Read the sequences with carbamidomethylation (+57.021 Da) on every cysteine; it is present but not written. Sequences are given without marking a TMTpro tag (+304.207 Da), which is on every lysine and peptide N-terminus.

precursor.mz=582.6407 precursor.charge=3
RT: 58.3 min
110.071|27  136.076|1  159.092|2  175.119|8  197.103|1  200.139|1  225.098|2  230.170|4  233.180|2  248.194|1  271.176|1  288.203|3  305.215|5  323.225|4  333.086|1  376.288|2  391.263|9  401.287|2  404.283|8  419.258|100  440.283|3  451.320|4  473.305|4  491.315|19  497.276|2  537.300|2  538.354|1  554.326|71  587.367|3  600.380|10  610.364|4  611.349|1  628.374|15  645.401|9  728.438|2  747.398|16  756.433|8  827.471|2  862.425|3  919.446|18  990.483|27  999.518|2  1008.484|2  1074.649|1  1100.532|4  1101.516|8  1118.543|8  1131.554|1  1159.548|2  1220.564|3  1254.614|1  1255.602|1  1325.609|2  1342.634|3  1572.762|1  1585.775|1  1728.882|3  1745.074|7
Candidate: VSHQAGDCWLIR - very strong, 99%
PTMs: only the fixed ones
Mass error: -0.1 ppm
Intensity explained: 49%
Protein's organism: Rattus norvegicus
Residues whose order the peaks leave open: none
Ions assigned:
m/z 175.119: y1 +R
m/z 288.203: y2 +I
m/z 401.287: y3 +L
m/z 587.367: y4 +W
m/z 747.398: y5 +C
m/z 862.425: y6 +D
m/z 919.446: y7 +G
m/z 990.483: y8 +A
m/z 1118.543: y9 +Q
m/z 1255.602: y10 +H
m/z 1342.634: y11 +S
m/z 404.283: b1 +V
m/z 491.315: b2 +S
m/z 628.374: b3 +H
m/z 756.433: b4 +Q
m/z 827.471: b5 +A
m/z 999.518: b7 +GD
m/z 1159.548: b8 +C
m/z 271.176: y2-NH3
m/z 1100.532: y9-H2O
m/z 1101.516: y9-NH3
m/z 1325.609: y11-NH3
m/z 473.305: b2-H2O
m/z 610.364: b3-H2O
m/z 376.288: a1
m/z 600.380: a3
m/z 728.438: a4
m/z 1131.554: a8
m/z 197.103: SH-CO internal
m/z 225.098: SH internal
m/z 333.086: GDC internal
m/z 110.071: imm H
m/z 159.092: imm W
m/z 305.215: tag ion

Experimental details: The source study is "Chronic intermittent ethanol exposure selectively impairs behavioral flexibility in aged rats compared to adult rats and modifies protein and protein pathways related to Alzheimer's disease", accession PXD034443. The sample comes from Rattus norvegicus. Conditions of this sample: material: hippocampus; time: young adult (8 weeks old at start); tmt mix: ethanol gavage and water gavage rats; fraction: 4. The proteins underwent trypsin digestion. MS instrument: Q Exactive HF.